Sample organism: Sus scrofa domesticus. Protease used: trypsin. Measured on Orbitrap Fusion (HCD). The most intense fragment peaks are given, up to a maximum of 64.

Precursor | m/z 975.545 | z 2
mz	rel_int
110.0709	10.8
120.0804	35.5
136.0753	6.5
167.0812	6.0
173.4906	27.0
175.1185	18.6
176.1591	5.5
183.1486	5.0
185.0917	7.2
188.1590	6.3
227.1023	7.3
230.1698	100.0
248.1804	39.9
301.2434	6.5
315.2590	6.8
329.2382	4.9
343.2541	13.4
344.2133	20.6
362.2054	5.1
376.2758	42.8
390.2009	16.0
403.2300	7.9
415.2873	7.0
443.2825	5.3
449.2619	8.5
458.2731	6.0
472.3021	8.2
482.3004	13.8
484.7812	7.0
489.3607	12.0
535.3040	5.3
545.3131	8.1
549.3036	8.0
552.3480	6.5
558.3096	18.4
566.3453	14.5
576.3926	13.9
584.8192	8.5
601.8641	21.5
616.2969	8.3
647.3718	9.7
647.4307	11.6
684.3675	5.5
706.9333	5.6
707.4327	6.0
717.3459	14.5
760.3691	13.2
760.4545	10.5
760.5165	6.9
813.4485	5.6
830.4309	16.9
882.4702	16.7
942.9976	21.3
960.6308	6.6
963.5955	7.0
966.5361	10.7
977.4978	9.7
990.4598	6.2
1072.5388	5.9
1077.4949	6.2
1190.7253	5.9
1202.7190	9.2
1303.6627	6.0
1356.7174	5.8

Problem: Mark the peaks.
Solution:
m/z 376.2758: y1
m/z 489.3607: y2
m/z 576.3926: y3
m/z 647.4307: y4
m/z 760.5165: y5
m/z 960.6308: y7
m/z 1190.7253: y9
m/z 344.2133: b1
m/z 443.2825: b2
m/z 558.3096: b3
m/z 760.3691: b5
m/z 990.4598: b7
m/z 1077.4949: b8
m/z 1303.6627: b10
m/z 472.3021: y7-NH3^2
m/z 415.2873: a2
m/z 966.5361: prec-H2O^2
m/z 230.1698: tag ion

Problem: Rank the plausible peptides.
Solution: (tmt)-NVN(deam)SDTESILASLK(tmt) (prob. 99%)

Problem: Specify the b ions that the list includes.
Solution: b1, b2, b3, b5, b7, b8 and b10.